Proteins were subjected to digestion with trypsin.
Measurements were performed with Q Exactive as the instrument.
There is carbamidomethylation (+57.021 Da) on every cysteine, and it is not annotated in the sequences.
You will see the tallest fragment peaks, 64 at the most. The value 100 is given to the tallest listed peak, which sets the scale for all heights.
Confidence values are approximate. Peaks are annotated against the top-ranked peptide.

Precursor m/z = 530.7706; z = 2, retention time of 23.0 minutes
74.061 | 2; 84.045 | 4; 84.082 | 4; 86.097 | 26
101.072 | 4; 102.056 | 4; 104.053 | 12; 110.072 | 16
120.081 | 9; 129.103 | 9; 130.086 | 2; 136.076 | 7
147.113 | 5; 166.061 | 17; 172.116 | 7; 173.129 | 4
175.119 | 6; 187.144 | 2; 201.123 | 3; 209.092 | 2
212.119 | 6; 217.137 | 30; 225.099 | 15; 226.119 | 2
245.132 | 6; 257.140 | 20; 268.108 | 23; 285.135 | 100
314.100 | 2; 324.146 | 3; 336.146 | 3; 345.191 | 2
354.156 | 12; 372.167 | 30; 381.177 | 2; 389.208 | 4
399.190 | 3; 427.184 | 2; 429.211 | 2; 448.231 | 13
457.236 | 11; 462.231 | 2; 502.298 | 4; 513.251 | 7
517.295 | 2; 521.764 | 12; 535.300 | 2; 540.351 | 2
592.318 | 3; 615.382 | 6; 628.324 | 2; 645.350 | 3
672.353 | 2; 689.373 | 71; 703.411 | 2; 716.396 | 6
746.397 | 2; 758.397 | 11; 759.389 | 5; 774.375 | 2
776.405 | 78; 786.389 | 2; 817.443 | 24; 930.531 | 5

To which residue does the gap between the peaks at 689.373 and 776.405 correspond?
The gap is 87.032, which matches serine (S), residue mass 87.032.

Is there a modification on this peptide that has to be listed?
None to report.

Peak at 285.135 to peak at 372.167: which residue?
It works out to 87.032, which fits serine (S) (residue mass 87.032).

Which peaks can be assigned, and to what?
175.12 (y1 +R), 535.30 (y5), 592.32 (y6 +G), 689.37 (y7 +P), 345.19 (y7^2), 776.41 (y8 +S), 457.24 (y9^2 +H), 285.14 (b2 +FH), 372.17 (b3 +S), 672.35 (y7-17), 758.40 (y8-18), 448.23 (y9-18^2), 354.16 (b3-18), 257.14 (a2), 521.76 (p-18^2), 225.10 (int HS), 110.07 (imm. H), 120.08 (imm. F), 759.39 (y8-18 M+1)

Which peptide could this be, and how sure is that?
FHSPGGFGVR (99%)
Likely co-fragmented peptide: MLTAQQIEK (2+, m/z 531.29): 147.11 (y1), 245.13 (b2), 517.30 (y4), 645.35 (y5), 716.40 (y6), 817.44 (y7), 930.53 (y8)